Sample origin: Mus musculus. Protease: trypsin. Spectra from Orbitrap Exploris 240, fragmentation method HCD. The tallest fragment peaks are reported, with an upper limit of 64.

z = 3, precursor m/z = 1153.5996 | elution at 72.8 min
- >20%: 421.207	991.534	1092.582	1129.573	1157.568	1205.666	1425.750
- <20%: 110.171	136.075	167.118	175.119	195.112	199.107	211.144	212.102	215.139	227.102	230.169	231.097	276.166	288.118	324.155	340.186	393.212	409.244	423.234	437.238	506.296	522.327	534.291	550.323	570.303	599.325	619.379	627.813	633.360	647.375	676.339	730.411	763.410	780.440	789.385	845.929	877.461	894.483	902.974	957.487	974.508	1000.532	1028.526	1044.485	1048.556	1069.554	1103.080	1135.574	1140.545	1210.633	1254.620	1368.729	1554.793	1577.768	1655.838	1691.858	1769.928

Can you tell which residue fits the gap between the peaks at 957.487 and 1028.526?
Gap of 71.039 observed, consistent with residue mass 71.037 for alanine (A).

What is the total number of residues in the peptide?
30 residues long.

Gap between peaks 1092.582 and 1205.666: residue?
Observed difference: 113.084. Matching residue: leucine or isoleucine (L/I). Residue mass: 113.084.

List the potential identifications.
1. INSQRPFNAEPPPELLTEGYITPNPIFFTR [high]

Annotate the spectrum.
m/z 136.08: immonium Y
m/z 167.12: int. PP-CO
m/z 175.12: y1
m/z 195.11: int. PP
m/z 199.11: int. TP
m/z 211.14: int. PI
m/z 212.10: int. PN
m/z 215.14: int. LT
m/z 227.10: int. EP
m/z 231.10: int. TE
m/z 276.17: y2
m/z 288.12: int. TEG
m/z 324.16: int. EPP
m/z 340.19: int. PEL
m/z 421.21: int. EPPP
m/z 423.23: y3
m/z 437.24: int. PPEL
m/z 534.29: int. PPPEL
m/z 550.32: int. PPELL
m/z 570.30: y4
m/z 599.33: b5
m/z 627.81: b11²⁺
m/z 647.38: int. PPPELL
m/z 676.34: b12²⁺
m/z 763.41: y6-NH3
m/z 780.44: y6
m/z 789.39: b14²⁺
m/z 845.93: b15²⁺
m/z 877.46: y7-NH3
m/z 894.48: y7
m/z 957.49: b8
m/z 974.51: y8-NH3
m/z 991.53: y8
m/z 1000.53: a9
m/z 1028.53: b9
m/z 1092.58: y9
m/z 1103.08: y19²⁺
m/z 1129.57: a10
m/z 1140.55: b10-NH3
m/z 1157.57: b10
m/z 1205.67: y10
m/z 1254.62: b11
m/z 1368.73: y11
m/z 1425.75: y12
m/z 1554.79: y13
m/z 1577.77: b14
m/z 1655.84: y14